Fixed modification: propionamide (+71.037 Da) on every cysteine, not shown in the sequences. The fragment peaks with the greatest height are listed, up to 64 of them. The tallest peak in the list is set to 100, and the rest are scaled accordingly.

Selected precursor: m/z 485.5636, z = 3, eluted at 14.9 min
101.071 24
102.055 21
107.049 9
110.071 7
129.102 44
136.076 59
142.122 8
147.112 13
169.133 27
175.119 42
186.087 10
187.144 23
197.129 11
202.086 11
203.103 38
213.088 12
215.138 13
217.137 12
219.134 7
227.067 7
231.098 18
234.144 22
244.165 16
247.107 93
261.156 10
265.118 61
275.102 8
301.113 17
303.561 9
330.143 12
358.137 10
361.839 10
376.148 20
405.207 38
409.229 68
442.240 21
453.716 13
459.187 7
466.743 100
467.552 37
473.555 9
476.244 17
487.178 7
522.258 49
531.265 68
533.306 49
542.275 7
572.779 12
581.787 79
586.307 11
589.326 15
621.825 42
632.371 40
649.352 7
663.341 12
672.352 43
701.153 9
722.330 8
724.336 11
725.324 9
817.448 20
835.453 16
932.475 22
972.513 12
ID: EYTEDGQVKTER, very strong, 99%
Modified residues: none; Theoretical neutral mass: 1453.6685 Da; Precursor mass error: +0.3 ppm; Matched intensity: 56%; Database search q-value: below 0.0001; Species: Bos taurus; Observed mass: 1453.669 Da
Fragment annotation:
ion	m/z
y1	175.119
y3	405.207
y4	533.306
y5	632.371
y7	817.448
y7 2+	409.229
y8	932.475
y8 2+	466.743
y9 2+	531.265
y10 2+	581.787
y9-H2O 2+	522.258
y10-H2O 2+	572.779
b2-H2O	275.102
b3-H2O	376.148
a1	102.055
a2	265.118
int. GQ	186.087
int. TE-CO	203.103
int. TE-H2O	213.088
int. TE	231.098
int. DGQ	301.113
Q immonium	101.071
Y immonium	136.076

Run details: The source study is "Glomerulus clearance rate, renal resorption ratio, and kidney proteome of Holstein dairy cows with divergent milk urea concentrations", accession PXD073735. Organism of origin: Bos taurus. The sample: strain: German Holstein; material: kidney cortex and medulla; medium: total mixed ration, 15% crude protein. The proteins were cleaved with trypsin. Mass spectrometer used: Q Exactive HF.